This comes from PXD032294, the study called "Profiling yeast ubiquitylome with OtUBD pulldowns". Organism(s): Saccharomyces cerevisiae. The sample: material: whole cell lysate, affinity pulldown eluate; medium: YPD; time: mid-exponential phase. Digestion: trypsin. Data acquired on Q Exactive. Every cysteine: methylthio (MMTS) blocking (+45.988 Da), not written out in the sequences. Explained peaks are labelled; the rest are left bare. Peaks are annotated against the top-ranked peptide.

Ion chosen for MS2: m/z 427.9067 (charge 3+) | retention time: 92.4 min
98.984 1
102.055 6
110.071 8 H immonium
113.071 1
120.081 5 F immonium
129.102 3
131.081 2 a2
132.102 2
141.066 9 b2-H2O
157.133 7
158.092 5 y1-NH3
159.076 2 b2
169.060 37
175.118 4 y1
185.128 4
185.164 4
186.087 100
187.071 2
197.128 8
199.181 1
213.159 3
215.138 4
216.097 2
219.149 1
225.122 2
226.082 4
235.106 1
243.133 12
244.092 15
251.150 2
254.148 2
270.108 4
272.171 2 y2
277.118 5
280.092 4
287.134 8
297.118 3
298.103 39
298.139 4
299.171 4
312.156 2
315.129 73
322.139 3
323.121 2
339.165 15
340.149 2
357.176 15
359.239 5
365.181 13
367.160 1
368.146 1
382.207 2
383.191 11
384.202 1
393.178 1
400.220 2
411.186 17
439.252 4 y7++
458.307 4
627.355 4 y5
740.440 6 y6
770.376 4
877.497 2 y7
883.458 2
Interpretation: ASFVHLNIQPR
Probability: 0.90
Runners-up: nothing close
Calculated mass: 1280.6990 Da | Error: -0.5 ppm | Matched intensity: 10% | Order not shown by the fragments: A1-S2, F3-V4, N7-Q9